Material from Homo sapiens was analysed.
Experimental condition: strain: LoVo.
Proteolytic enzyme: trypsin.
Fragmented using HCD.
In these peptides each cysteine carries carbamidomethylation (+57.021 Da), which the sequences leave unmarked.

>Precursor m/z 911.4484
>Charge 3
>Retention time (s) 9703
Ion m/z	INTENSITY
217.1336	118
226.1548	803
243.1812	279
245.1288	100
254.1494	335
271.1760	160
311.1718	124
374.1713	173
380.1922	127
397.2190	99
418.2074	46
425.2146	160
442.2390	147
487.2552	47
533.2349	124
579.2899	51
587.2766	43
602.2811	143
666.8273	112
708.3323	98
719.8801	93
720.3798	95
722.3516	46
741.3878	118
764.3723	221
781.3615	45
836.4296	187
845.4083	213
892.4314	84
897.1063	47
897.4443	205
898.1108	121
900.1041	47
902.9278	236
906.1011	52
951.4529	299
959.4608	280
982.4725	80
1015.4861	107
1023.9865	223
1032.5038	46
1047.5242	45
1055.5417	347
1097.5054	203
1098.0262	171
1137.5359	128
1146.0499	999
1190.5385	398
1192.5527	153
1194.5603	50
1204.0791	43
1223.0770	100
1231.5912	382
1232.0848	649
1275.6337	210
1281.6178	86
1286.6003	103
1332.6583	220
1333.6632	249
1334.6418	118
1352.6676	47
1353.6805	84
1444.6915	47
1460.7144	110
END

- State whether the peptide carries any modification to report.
  Yes. To report: carbamylation on the N-terminus.

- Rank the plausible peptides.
    [Carbamyl]-KVGNPFELDTQQGPQVDKEQFER [0.98]

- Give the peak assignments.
  217.1336 (internal PF-CO), 243.1812 (a_2), 245.1288 (internal PF), 254.1494 (b_2-NH3), 271.1760 (b_2), 311.1718 (b_3-NH3), 374.1713 (internal PFE), 425.2146 (b_4-NH3), 442.2390 (b_4), 487.2552 (internal PFEL), 579.2899 (y_4), 602.2811 (internal PFELD), 666.8273 (y_11(2+)), 708.3323 (y_5), 722.3516 (y_12-NH3(2+)), 836.4296 (y_6), 845.4083 (y_14(2+)), 902.9278 (y_15(2+)), 951.4529 (y_7), 959.4608 (y_16(2+)), 1015.4861 (y_17-NH3(2+)), 1023.9865 (y_17(2+)), 1032.5038 (y_8-H2O), 1097.5054 (y_18(2+)), 1137.5359 (y_19-NH3(2+)), 1146.0499 (y_19(2+)), 1194.5603 (y_20-NH3(2+)), 1223.0770 (y_21-NH3(2+)), 1231.5912 (y_21(2+)), 1232.0848 (y_21(2+) iso1), 1275.6337 (y_10), 1332.6583 (y_11), 1333.6632 (y_11 iso1), 1460.7144 (y_12)

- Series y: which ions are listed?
  y4, y5, y6, y7, y10, y11, y12, y14, y15, y16, y17, y18, y19 and y21.